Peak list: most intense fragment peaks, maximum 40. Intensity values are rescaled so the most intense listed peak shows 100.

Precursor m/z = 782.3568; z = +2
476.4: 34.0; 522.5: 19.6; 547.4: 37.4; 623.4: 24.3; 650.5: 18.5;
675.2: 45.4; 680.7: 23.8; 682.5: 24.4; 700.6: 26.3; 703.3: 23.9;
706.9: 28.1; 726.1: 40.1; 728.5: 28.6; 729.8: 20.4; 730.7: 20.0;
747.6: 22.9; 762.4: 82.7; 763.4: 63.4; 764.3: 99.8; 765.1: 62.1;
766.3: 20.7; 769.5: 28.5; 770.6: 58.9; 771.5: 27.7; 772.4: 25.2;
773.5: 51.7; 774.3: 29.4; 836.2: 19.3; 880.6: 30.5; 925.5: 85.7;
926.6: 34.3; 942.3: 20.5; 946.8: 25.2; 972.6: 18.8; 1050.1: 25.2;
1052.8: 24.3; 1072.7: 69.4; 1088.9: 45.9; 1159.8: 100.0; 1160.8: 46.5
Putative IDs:
#1 TGFVSFYSGAAGEDR (99%)
Error: -0.7 ppm
Explained intensity: 40%
Backbone bonds with an ion: 8 of 14
Neutral mass: 1562.699 Da
Labelled peaks: y4 at 476.4, y5 at 547.4, y7 at 675.2, y8 at 762.4, p-H2O(2+) at 773.5, y9 at 925.5, y9 isotope at 926.6, b9 at 946.8, y10 at 1072.7, y11 at 1159.8, y11 isotope at 1160.8

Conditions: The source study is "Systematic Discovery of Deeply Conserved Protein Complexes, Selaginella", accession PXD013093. Sample species: Selaginella moellendorffii. Conditions of this sample: run type: fraction series; material: green tissue; extract: native protein extract, size exclusion chromatography; fraction: SEC fraction 03. enzyme=trypsin. Source instrument: Orbitrap Fusion Lumos. Fragments were measured at unit resolution, so match them within 0.5 m/z.